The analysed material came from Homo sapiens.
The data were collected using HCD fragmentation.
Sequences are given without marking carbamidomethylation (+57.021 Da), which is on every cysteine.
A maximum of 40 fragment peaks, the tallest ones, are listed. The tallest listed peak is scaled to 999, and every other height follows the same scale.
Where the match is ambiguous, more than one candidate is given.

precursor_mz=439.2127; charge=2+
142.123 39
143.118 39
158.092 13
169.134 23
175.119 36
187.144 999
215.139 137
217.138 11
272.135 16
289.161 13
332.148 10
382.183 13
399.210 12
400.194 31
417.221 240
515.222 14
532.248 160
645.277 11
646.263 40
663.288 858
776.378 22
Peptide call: TIMDQNR 70%; or TLMDQNR 25%
These differ only by I and L, which have the same mass.
Measured neutral mass: 876.411 Da
Peaks accounted for (first sequence): 187.144 = a2, 663.288 = y5, 417.221 = y3, 532.248 = y4, 215.139 = b2, 646.263 = y5-NH3, 175.119 = y1, 400.194 = y3-NH3, 776.378 = y6, 272.135 = y2-NH3, 515.222 = y4-NH3, 158.092 = y1-NH3, 289.161 = y2, 399.210 = y3-H2O, 645.277 = y5-H2O, 332.148 = y5^2+